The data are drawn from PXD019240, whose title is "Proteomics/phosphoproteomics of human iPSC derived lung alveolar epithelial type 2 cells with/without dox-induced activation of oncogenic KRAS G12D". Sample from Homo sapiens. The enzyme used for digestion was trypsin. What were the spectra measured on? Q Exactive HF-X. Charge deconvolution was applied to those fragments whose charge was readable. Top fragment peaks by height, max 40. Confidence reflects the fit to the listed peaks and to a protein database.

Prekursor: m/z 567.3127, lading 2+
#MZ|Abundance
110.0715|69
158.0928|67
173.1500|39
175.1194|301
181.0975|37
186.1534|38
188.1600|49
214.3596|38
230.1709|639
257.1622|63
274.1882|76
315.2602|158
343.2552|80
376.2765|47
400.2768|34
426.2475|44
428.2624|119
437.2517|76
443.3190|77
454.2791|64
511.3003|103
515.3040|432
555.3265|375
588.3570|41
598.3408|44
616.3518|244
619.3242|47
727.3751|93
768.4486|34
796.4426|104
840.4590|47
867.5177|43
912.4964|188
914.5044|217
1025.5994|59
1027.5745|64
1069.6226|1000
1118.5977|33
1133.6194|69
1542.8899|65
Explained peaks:
y1+ +R	175.1194
y2+ +V	274.1882
y5+ +TPM(+15.99)	619.3242
b1+ +(+229.16)-I	343.2552
b2+ +G	400.2768
b3+ +D	515.3040
b4+ +T	616.3518
y1-NH3+	158.0928
y2-NH3+	257.1622
y4-CH4SO+	454.2791
y5-CH4SO+	555.3265
y7-CH4SO+	727.3751
b4-H2O+	598.3408
b6-CH4SO+	796.4426
a1+	315.2602
a4+	588.3570
precursor+	1133.6194
intact tag	230.1709
First choice: (+229.16)-IGDTPM(+15.99)VR, probability 99%
Elemental formula: C45[13C]4H85N12[15N]O15S
Matched intensity: 54%
Bond coverage: 6 of 7
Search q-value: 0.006
Species: Homo sapiens
Observed mass: 1132.611 Da
Order not fixed by the main ion series: P5-M6